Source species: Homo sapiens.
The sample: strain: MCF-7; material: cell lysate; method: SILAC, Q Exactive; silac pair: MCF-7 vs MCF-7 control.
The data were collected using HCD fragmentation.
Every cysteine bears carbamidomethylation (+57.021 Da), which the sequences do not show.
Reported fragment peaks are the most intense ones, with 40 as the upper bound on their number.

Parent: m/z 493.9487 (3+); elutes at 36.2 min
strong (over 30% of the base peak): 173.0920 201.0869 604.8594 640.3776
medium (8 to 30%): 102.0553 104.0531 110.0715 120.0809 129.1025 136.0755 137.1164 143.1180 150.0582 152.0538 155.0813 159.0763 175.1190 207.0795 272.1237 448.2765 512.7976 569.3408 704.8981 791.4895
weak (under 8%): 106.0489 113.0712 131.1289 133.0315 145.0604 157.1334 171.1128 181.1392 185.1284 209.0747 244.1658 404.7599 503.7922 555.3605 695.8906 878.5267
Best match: AEAALESPRPALVR
Match confidence: confident
Mass error: +2.5 ppm | Protein match: Na(+)/H(+) exchange regulatory cofactor NHE-RF1 (NHERF1, O14745) | Location: 274-287 | Order not fixed by the main ion series: P8-R9, P10-V13
Marked peaks: {"102.0553": "E immonium", "157.1334": "AL-28 internal", "173.0920": "a2", "175.1190": "y1", "185.1284": "AL internal", "201.0869": "b2", "272.1237": "b3", "404.7599": "y7^2+", "448.2765": "y8^2+", "503.7922": "y9-18^2+", "512.7976": "y9^2+", "555.3605": "y5", "569.3408": "y10^2+", "604.8594": "y11^2+", "640.3776": "y12^2+", "695.8906": "y13-18^2+", "704.8981": "y13^2+", "791.4895": "y7-17", "878.5267": "y8-17"}